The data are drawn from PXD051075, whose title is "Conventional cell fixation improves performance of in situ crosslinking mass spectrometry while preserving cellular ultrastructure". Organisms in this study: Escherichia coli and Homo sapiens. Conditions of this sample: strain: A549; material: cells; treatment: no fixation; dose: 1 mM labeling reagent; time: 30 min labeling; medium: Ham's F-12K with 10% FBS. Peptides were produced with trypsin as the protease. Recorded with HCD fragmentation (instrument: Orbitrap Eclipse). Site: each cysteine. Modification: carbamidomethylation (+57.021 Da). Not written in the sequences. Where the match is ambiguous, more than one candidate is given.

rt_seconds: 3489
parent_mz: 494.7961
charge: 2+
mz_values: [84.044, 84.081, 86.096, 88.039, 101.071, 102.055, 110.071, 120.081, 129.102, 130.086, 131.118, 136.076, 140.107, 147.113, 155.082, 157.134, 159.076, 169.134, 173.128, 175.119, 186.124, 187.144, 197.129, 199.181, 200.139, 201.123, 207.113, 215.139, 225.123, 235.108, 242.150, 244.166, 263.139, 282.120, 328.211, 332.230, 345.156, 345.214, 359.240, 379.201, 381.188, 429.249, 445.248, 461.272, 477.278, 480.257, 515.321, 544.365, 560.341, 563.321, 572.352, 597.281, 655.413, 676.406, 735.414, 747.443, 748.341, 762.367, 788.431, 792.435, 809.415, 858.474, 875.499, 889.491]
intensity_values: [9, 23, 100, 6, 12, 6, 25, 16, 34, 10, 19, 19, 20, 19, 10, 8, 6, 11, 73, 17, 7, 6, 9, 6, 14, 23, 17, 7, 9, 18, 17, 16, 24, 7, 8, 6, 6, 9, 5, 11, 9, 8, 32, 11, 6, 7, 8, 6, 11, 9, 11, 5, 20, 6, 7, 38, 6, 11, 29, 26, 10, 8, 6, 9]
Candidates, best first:
  LQALK[Propionyl]TMK 90%
Chemical formula: C44H81N11O12S | Share of listed intensity explained: 33% | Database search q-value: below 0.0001 | Protein match: CAAX prenyl protease 1 homolog (ZMPSTE24, O75844)
Fragment ions: 147.113 -> y1, 379.201 -> y3, 563.321 -> y4, 676.406 -> y5, 747.443 -> y6, 875.499 -> y7, 242.150 -> b2, 129.102 -> y1-H2O, 130.086 -> y1-NH3, 858.474 -> y7-NH3, 429.249 -> y7-H2O^2, 225.123 -> b2-NH3, 84.044 -> immonium Q-NH3, 84.081 -> immonium K-NH3, 86.096 -> immonium L/I, 101.071 -> immonium Q